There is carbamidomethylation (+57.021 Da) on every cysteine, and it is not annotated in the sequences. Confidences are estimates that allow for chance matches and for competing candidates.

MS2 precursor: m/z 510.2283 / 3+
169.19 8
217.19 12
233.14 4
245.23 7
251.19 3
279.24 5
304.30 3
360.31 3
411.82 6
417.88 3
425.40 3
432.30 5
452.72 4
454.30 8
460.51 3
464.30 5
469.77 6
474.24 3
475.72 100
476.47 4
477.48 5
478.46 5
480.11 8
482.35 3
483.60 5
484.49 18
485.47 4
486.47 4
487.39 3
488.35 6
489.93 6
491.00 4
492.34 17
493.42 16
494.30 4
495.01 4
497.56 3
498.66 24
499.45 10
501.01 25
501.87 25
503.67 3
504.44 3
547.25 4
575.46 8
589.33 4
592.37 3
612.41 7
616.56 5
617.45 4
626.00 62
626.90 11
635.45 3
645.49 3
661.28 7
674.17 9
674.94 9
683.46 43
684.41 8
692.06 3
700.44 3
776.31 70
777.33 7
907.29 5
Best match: YDTYHEKNEAMK (prob. 0.99)
Molecular formula: C66H97N17O23S | Precursor error: -2.2 ppm | Matched intensity: 18% | Cleavages seen: 4 of 11 | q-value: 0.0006 | Order taken from the database: T3-H5, E6-K7, N8-K12
Fragment annotation:
y10^2: 626.00
y11^2: 683.46
b2: 279.24
a2: 251.19
y7^2: 425.40
y5: 592.37

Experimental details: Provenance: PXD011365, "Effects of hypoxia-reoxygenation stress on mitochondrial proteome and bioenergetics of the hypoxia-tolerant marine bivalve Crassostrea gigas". Taxon: Magallana gigas. The sample: material: gill mitochondria; extract: phosphoprotein-enriched mitochondrial proteins. The proteins had been digested by trypsin. Low-resolution MS/MS; allow 0.5 m/z on fragment masses.